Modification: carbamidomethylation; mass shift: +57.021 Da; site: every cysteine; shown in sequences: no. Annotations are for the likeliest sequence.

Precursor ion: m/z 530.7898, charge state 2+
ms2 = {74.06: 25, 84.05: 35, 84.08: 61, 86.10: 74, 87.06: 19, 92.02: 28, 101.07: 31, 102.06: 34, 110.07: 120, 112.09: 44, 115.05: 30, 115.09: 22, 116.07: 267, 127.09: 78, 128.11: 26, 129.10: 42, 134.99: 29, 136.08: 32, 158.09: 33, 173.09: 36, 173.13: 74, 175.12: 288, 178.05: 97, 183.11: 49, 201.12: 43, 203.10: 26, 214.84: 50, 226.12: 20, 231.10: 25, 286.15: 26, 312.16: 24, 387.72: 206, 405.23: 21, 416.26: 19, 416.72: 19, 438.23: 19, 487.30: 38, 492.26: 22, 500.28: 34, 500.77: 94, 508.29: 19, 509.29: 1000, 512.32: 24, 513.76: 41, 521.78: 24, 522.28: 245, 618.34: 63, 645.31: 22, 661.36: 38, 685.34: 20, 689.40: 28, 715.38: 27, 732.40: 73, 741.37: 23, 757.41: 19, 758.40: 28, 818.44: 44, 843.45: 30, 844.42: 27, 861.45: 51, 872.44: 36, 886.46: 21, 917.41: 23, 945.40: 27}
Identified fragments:
| m/z | ion |
|---|---|
| 175.12 | y1 +R |
| 416.26 | y3 +LQ |
| 487.30 | y4 +A |
| 618.34 | y5 +M |
| 387.72 | y6++ +R |
| 645.31 | b5 |
| 758.40 | b6 +L |
| 886.46 | b7 +Q |
| 158.09 | y1-NH3 |
| 286.15 | y2-NH3 |
| 757.41 | y6-NH3 |
| 872.44 | y7-NH3 |
| 741.37 | b6-NH3 |
| 521.78 | precursor-H2O++ |
| 522.28 | precursor-NH3++ |
| 84.05 | Q-NH3 immonium |
| 86.10 | L/I immonium |
| 101.07 | Q immonium |
| 112.09 | R-NH3 immonium |
Peptide call: K[Carbamyl]DRMALQR (75%) or [Carbamyl]-KDRMALQR (10%)
Protein: Chaperone protein DnaK (dnaK, A0A0S4KWA8)
Precursor neutral mass: 1059.565 Da

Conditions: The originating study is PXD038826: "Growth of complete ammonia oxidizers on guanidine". Sample origin: Candidatus Nitrospira inopinata. Proteomics of the comammox bacterium Nitrospira inopinata grown on guanidine or ammonium as sole substrate. The design compares protein expression between the two substrate treatments, with replicate cultures. The proteins were cleaved with trypsin. MS2 spectra: HCD, acquired on Q Exactive HF.